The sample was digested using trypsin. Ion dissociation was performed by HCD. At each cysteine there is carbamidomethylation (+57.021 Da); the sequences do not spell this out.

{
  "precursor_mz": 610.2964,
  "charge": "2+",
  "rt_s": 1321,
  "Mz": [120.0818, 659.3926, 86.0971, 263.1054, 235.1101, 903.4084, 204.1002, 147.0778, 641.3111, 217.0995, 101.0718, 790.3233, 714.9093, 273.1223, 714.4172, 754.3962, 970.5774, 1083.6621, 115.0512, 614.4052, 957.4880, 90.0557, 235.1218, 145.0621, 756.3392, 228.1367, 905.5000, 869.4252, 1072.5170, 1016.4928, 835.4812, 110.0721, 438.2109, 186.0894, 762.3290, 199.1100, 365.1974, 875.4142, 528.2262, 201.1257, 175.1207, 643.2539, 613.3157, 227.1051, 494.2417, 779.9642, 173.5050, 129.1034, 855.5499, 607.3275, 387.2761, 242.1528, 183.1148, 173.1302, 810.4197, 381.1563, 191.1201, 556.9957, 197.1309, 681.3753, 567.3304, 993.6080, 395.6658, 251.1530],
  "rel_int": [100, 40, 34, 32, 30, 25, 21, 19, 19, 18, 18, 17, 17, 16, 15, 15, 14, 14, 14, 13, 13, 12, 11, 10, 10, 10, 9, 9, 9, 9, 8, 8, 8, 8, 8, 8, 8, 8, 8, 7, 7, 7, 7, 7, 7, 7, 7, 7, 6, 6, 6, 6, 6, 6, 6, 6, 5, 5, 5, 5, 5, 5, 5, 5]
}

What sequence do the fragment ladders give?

The precursor, m/z 610.2964 with charge state 2+, has neutral mass 1218.578 Da.

We read the y series from the C-terminus, starting from water plus a proton (19.018):
y1 90.0557: +71.0379 = A
y2 147.0778: +57.0221 = G
y3 204.1002: +57.0224 = G
y? 567.3304: +363.2302 = residues not identified by this step
y? 681.3753: +114.0449 = N
y? 810.4197: +129.0444 = E
y? 957.4880: +147.0683 = F
y? 1072.5170: +115.0290 = D
From the last y ion to the whole peptide (MH+): 147.07 = F

b series read N-terminus first; origin at a proton (1.007):
b2 263.1054: +262.0981 = tentatively D + F, or M + M, order unknown
b? 790.3233: +527.2179 = residues not identified by this step
b? 903.4084: +113.0851 = L/I
b? 1016.4928: +113.0844 = L/I
Step from the final b ion to the whole peptide (MH+ - H2O): 185.08 = tentatively A + N, or G + Q, order unknown

b 790.3233 plus y 567.3304 differs from the neutral mass plus two protons by 137.06 = H

This spectrum was matched to FDFENHLIGGA, which has a computed mass of 1218.567 Da. Telling L from I takes more than these masses.

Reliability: firm
Assigned peaks: 86.0971 -> Imm-L/I | 90.0557 -> y1 | 110.0721 -> Imm-H | 115.0512 -> GG internal | 120.0818 -> Imm-F | 147.0778 -> y2 | 186.0894 -> y3-H2O | 204.1002 -> y3 | 228.1367 -> IGG internal | 235.1101 -> a2 | 251.1530 -> HL internal | 263.1054 -> b2 | 365.1974 -> NHL internal | 381.1563 -> ENH internal | 395.6658 -> b6++ | 494.2417 -> ENHL internal | 528.2262 -> FENH internal | 567.3304 -> y6 | 681.3753 -> y7 | 762.3290 -> a6 | 790.3233 -> b6 | 810.4197 -> y8 | 875.4142 -> a7 | 903.4084 -> b7 | 957.4880 -> y9 | 1016.4928 -> b8 | 1072.5170 -> y10